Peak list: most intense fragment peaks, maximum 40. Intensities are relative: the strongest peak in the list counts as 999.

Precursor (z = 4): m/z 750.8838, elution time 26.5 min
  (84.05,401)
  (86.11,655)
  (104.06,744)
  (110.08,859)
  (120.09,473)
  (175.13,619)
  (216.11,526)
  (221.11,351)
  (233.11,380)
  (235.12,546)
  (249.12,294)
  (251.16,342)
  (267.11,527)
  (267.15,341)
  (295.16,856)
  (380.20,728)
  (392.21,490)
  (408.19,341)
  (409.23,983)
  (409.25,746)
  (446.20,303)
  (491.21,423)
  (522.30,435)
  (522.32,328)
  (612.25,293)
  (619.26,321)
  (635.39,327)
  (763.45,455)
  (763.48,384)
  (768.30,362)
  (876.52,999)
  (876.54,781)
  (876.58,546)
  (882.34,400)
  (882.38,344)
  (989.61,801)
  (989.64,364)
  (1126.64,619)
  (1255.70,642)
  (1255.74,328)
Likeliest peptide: [Acetyl]-M[Oxidation]EPSHQNLQSQFFIEHILQILPHR 65% / MEQNHQNLQSQFFIEHILQILPHR 25%
More than one peptide fits the precursor and some of the fragments.
Assigned peaks for the leading candidate: 409.23 = y3, 522.32 = y4, 635.39 = y5, 763.45 = y6, 876.54 = y7, 989.61 = y8, 1255.74 = y10, 768.30 = b6, 882.34 = b7, 392.21 = y3-NH3

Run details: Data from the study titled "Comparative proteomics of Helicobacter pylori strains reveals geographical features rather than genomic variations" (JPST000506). Sample conditions: organism: Helicobacter pylori. The peptides result from digestion with trypsin.